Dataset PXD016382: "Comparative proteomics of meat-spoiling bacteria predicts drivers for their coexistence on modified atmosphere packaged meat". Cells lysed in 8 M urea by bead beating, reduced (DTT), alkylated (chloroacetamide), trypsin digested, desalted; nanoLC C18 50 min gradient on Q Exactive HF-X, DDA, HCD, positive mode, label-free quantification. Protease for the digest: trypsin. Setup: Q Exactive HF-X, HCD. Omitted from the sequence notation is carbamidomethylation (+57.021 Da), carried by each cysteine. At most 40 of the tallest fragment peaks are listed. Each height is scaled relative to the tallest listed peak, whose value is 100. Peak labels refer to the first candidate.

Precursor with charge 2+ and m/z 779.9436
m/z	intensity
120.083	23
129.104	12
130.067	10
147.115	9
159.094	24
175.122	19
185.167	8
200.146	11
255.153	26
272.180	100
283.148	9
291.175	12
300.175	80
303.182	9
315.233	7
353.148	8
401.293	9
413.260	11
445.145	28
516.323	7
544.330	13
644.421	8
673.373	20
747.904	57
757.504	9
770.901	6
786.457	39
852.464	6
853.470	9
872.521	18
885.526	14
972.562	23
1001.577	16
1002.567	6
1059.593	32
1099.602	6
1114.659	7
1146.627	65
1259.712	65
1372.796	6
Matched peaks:
175.12 y1
303.18 y2
544.33 y4
673.37 y5
786.46 y6
885.53 y7
972.56 y8
1059.59 y9
1146.63 y10
1259.71 y11
1372.80 y12
300.18 b2
413.26 b3
272.18 a2
159.09 imm W
Candidate peptides:
1. WLLSSSVIEQLQR (firm)
Mods: none
Formula: C70H115N19O21
Calculated monoisotopic mass: 1557.8515 Da
Precursor error: +13.6 ppm
Bonds covered: 11 of 12
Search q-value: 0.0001